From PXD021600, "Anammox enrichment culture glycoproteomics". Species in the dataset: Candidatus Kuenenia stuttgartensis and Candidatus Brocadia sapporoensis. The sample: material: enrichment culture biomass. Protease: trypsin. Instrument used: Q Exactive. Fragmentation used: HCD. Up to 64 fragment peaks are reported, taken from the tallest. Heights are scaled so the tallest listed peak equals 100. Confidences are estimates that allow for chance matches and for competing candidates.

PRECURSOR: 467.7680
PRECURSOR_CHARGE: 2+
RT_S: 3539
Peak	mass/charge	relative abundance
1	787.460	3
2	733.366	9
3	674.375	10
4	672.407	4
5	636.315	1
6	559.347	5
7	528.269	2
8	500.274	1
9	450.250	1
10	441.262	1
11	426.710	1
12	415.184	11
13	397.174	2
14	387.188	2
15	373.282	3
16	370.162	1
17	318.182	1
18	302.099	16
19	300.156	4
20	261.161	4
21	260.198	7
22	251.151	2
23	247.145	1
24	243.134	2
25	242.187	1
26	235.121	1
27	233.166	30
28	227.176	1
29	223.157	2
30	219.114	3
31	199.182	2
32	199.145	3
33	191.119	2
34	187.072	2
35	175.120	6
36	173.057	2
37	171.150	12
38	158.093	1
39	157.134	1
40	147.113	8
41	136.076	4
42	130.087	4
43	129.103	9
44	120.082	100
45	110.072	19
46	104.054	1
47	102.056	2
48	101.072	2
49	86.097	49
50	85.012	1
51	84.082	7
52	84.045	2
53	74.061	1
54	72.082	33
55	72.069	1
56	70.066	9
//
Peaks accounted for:
84.045 → E-H2O immonium
84.082 → K-NH3 immonium
86.097 → L/I immonium
102.056 → E immonium
120.082 → F immonium
129.103 → y1-H2O
130.087 → y1-NH3
147.113 → y1
173.057 → int(N(deam)G)
187.072 → int(GE)
199.182 → int(LI-CO)
227.176 → int(LI)
233.166 → a2
242.187 → y2-H2O
243.134 → int(EL)
260.198 → y2
261.161 → b2
300.156 → int(GEL)
302.099 → int(N(deam)GE)
373.282 → y3
415.184 → int(LN(deam)GE)
559.347 → y5
674.375 → y6
787.460 → y7
Suggested sequence: FLN(deam)GELIK
Confidence in the match: fairly confident
Could also be: none in contention
Calculated monoisotopic mass: 933.5171 Da | Mass error: +4.6 ppm | Explained intensity: 69% | Bond coverage: 6 of 7 | From protein: Nitrite oxidoreductase subunit A (narG, Q1PZD8) | Protein positions: 1138-1145 | Measured neutral mass: 933.521 Da